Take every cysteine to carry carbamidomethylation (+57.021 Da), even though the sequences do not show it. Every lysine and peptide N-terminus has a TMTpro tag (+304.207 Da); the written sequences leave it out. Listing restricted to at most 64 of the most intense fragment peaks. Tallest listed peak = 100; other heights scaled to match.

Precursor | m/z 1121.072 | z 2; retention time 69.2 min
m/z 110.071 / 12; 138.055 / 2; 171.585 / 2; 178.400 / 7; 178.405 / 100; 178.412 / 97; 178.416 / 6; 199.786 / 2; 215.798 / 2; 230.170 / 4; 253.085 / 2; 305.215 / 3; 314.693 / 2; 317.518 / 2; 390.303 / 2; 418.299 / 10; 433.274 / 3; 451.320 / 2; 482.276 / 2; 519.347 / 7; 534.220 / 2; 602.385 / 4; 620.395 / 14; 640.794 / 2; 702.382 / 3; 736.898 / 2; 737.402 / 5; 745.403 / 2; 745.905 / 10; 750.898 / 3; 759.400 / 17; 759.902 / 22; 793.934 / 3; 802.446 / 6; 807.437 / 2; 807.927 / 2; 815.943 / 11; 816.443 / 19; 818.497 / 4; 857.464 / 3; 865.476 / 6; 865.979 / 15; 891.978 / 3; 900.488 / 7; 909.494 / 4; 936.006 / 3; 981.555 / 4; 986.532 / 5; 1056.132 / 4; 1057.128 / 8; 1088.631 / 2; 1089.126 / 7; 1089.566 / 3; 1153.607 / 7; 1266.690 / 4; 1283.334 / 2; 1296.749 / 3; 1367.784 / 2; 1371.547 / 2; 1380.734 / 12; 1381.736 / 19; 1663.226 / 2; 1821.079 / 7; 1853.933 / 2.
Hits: {"LTTPTYGDLNHLVSATM(ox)S": "confident"}
PTMs: oxidation on M17; Formula: C91[13C]7H158N22[15N]2O33S; Explained intensity: 34%; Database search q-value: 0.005; Residues the ladder does not order: P4-T5, G7-D8, S14-T16, M17-S18
Assigned peaks:
m/z 110.071 / 12 "Imm-H"; 138.055 / 2 "?"; 171.585 / 2 "?"; 178.400 / 7 "?"; 178.405 / 100 "?"; 178.412 / 97 "?"; 178.416 / 6 "?"; 199.786 / 2 "?"; 215.798 / 2 "?"; 230.170 / 4 "?"; 253.085 / 2 "y2"; 305.215 / 3 "cleaved tag"; 314.693 / 2 "?"; 317.518 / 2 "?"; 390.303 / 2 "a1"; 418.299 / 10 "b1"; 433.274 / 3 "?"; 451.320 / 2 "?"; 482.276 / 2 "?"; 519.347 / 7 "b2"; 534.220 / 2 "internal PTYGD"; 602.385 / 4 "b3-H2O"; 620.395 / 14 "b3"; 640.794 / 2 "?"; 702.382 / 3 "?"; 736.898 / 2 "?"; 737.402 / 5 "?"; 745.403 / 2 "?"; 745.905 / 10 "?"; 750.898 / 3 "?"; 759.400 / 17 "b11++"; 759.902 / 22 "b11++ M+1"; 793.934 / 3 "?"; 802.446 / 6 "?"; 807.437 / 2 "?"; 807.927 / 2 "?"; 815.943 / 11 "b12++"; 816.443 / 19 "b12++ M+1"; 818.497 / 4 "b5"; 857.464 / 3 "?"; 865.476 / 6 "b13++"; 865.979 / 15 "?"; 891.978 / 3 "?"; 900.488 / 7 "?"; 909.494 / 4 "?"; 936.006 / 3 "b15-NH3++"; 981.555 / 4 "b6"; 986.532 / 5 "?"; 1056.132 / 4 "?"; 1057.128 / 8 "?"; 1088.631 / 2 "?"; 1089.126 / 7 "?"; 1089.566 / 3 "?"; 1153.607 / 7 "b8"; 1266.690 / 4 "b9"; 1283.334 / 2 "?"; 1296.749 / 3 "?"; 1367.784 / 2 "?"; 1371.547 / 2 "?"; 1380.734 / 12 "b10"; 1381.736 / 19 "b10 M+1"; 1663.226 / 2 "?"; 1821.079 / 7 "?"; 1853.933 / 2 "?".

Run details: Organism of origin: Homo sapiens. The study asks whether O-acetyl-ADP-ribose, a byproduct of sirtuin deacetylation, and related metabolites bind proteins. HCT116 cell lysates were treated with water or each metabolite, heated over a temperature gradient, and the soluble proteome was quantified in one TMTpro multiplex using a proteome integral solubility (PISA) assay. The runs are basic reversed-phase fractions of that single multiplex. The sample: strain: HCT116; material: cell lysate; extract: soluble fraction after 48-58 °C heat gradient; multiplexed treatments: water control, O-acetyl-ADP-ribose, ADP-ribose, nicotinamide, NAD, AMP (1 mM each). For digestion, trypsin was used. Mass spectrometer Orbitrap Fusion Lumos, fragmentation HCD.